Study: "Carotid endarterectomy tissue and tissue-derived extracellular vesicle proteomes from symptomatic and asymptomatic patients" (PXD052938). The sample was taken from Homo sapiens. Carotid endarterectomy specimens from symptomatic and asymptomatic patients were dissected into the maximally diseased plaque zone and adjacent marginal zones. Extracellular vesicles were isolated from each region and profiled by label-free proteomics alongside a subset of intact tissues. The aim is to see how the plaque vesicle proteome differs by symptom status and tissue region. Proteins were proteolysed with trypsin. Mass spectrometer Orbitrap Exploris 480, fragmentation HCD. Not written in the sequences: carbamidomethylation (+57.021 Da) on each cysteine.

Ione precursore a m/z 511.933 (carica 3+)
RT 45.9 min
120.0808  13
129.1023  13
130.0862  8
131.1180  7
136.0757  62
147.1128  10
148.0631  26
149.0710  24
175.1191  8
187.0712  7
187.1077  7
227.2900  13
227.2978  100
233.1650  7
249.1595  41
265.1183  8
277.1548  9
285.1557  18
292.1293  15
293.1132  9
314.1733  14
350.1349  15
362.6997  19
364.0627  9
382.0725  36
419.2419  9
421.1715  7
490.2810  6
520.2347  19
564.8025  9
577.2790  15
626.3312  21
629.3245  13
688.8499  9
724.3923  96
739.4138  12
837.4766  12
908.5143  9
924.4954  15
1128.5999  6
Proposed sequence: IYEGYALPHAIMR (0.99)
Modifications: none
Theoretical neutral mass: 1532.7810 Da
Intensity explained: 50%
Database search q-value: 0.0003
Neutral mass: 1532.777 Da
Residues whose order the peaks leave open: I1-Y2, G4-Y5, I11-M12
Fragment ions: 175.12 = y1 +R, 419.24 = y3 +IM, 490.28 = y4 +A, 314.17 = y5^2 +H, 724.39 = y6 +P, 362.70 = y6^2, 837.48 = y7 +L, 908.51 = y8 +A, 1128.60 = y10 +GY, 564.80 = y10^2, 629.32 = y11^2 +E, 277.15 = b2 +IY, 249.16 = a2, 187.07 = EG internal, 265.12 = YE-CO internal, 292.13 = GYA internal, 293.11 = YE internal, 350.13 = YEG internal, 421.17 = EGYA internal, 136.08 = imm Y